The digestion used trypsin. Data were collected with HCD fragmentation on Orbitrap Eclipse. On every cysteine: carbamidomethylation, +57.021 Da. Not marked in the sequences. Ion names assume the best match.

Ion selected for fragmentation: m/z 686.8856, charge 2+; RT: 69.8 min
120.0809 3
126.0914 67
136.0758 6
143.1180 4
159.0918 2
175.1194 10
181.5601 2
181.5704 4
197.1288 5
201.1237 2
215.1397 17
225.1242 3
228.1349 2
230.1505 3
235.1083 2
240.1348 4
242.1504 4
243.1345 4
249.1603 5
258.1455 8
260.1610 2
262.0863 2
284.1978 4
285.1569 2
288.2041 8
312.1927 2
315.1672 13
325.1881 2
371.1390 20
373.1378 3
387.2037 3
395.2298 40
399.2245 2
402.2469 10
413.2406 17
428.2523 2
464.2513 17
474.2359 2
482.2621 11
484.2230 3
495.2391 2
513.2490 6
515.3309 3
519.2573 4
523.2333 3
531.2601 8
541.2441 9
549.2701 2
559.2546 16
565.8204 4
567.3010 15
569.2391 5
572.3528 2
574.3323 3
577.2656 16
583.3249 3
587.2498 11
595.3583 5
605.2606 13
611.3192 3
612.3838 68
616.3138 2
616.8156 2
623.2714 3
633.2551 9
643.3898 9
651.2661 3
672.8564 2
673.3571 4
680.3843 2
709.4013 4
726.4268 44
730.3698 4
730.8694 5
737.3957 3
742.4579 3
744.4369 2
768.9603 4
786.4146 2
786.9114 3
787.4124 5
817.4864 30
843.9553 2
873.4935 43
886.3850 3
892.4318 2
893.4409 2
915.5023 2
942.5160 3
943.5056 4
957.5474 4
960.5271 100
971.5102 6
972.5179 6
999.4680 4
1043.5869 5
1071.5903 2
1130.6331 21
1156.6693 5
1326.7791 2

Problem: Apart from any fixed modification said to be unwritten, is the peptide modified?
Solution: Yes, the peptide has acetylation on K3.

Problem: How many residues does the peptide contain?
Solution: 11 residues long.

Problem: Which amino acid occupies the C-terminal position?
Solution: That is arginine (R).

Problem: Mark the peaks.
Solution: 120.08 -> imm. F; 126.09 -> imm. K(ac)-NH3; 143.12 -> imm. K(ac); 175.12 -> y1+; 215.14 -> a2+; 225.12 -> b2-H2O+; 228.13 -> internal LN; 230.15 -> internal K[+42.0106]S-CO; 235.11 -> internal SF; 240.13 -> internal K[+42.0106]S-H2O; 243.13 -> b2+; 258.15 -> internal K[+42.0106]S; 284.20 -> internal LK[+42.0106]; 288.20 -> y2+; 315.17 -> b5-H2O++; 325.19 -> internal NPL; 395.23 -> b3-H2O+; 402.25 -> y3+; 413.24 -> b3+; 482.26 -> b4-H2O+; 515.33 -> y4+; 519.26 -> internal K[+42.0106]SFN; 565.82 -> y9++; 595.36 -> y5-NH3+; 612.38 -> y5+; 709.40 -> y6-NH3+; 726.43 -> y6+; 873.49 -> y7+; 942.52 -> y8-H2O+; 943.51 -> y8-NH3+; 960.53 -> y8+; 1130.63 -> y9+

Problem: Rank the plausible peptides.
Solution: ELK[+42.0106]SFNPLNLR (secure, 99%)

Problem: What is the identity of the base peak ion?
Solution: The peak at m/z 960.5271 is the ion y8+, which here means the last 8 residues (SFNPLNLR), charge 1+.

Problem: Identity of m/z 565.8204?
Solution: Peak m/z 565.8204 -> y9++: the last 9 residues (KSFNPLNLR), charge 2+.

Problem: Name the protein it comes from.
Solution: Probable alpha-1,6-mannosyltransferase MNN10 (MNN10, P50108), residues 233 to 243.